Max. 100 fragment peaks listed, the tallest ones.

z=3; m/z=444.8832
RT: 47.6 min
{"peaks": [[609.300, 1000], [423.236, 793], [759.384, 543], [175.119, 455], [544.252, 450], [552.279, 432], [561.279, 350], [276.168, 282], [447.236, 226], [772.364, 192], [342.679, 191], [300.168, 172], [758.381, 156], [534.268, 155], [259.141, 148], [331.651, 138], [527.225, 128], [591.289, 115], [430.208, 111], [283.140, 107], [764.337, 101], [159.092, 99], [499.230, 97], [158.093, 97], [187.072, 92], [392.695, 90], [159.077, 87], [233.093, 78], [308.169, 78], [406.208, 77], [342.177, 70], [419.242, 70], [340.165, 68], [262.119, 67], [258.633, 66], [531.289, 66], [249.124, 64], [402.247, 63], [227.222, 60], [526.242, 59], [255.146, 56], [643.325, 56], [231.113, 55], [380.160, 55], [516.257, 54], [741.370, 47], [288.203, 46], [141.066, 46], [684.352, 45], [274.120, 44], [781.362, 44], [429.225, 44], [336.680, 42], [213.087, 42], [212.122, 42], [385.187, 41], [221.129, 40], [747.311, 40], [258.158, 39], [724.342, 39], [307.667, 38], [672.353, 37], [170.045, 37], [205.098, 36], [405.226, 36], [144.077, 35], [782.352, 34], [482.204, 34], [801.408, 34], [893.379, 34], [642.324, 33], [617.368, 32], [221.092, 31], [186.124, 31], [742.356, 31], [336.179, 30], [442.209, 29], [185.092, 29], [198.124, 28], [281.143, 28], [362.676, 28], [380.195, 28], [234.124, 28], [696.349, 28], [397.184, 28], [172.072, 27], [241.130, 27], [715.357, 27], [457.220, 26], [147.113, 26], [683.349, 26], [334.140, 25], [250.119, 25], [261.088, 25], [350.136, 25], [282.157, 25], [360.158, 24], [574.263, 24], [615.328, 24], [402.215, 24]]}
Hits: {"KGNFNYGEFTR": 0.99}
Elemental formula: C60H85N17O18
Error: +1.4 ppm
Explained intensity: 65%
Bond coverage: 9 of 10
Taxon: Danio rerio
Observed mass: 1331.628 Da
Residues whose order the peaks leave open: K1-G2
Marked peaks: 175.119 -> y1, 276.168 -> y2, 423.236 -> y3, 212.122 -> y3^2, 552.279 -> y4, 609.300 -> y5, 772.364 -> y6, 574.263 -> y9^2, 186.124 -> b2, 300.168 -> b3, 447.236 -> b4, 561.279 -> b5, 281.143 -> b5^2, 724.342 -> b6, 362.676 -> b6^2, 781.362 -> b7, 158.093 -> y1-17, 258.158 -> y2-18, 259.141 -> y2-17, 405.226 -> y3-18, 406.208 -> y3-17, 534.268 -> y4-18, 591.289 -> y5-18, 282.157 -> b3-18, 283.140 -> b3-17, 429.225 -> b4-18, 430.208 -> b4-17, 544.252 -> b5-17, 764.337 -> b7-17, 893.379 -> b8-17, 419.242 -> a4, 696.349 -> a6, 144.077 -> int(GN-28), 159.077 -> int(GE-28), 172.072 -> int(GN), 187.072 -> int(GE), 221.092 -> int(YG), 221.129 -> int(FT-28), 231.113 -> int(FT-18), 234.124 -> int(NF-28), 249.124 -> int(FT), 262.119 -> int(NF), 334.140 -> int(GEF), 350.136 -> int(YGE), 482.204 -> int(FNYG)

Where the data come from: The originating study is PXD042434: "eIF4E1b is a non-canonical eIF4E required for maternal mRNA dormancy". Derived from Danio rerio. The protease here was trypsin. Acquired with HCD fragmentation.